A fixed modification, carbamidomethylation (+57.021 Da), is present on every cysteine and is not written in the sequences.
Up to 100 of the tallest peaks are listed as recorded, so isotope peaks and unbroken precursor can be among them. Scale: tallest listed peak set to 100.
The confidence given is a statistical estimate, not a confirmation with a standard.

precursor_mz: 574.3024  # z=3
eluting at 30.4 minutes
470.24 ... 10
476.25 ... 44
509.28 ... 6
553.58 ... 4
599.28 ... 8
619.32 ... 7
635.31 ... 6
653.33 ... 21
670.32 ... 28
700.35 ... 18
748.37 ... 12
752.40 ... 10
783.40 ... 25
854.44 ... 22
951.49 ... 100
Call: QVALDSGVPAIAEHEGK, 90%
Molecular formula: C74H121N21O26
Monoisotopic mass: 1719.8792 Da
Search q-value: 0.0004
Order not fixed by the main ion series: Q1-V8, H14-K17
Assigned peaks:
mz,ion
470.24,y4
599.28,y5
670.32,y6
783.40,y7
854.44,y8
951.49,y9
476.25,y9++
509.28,b5-H2O
653.33,b7-H2O
752.40,b8-H2O
619.32,int(PAIAEH)

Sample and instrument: Source species: Arabidopsis thaliana. The sample: strain: Col-0; time: 2.5 weeks growth; medium: soil, 16 hour photoperiod. The sample was digested using trypsin. The measurements were made on Q Exactive.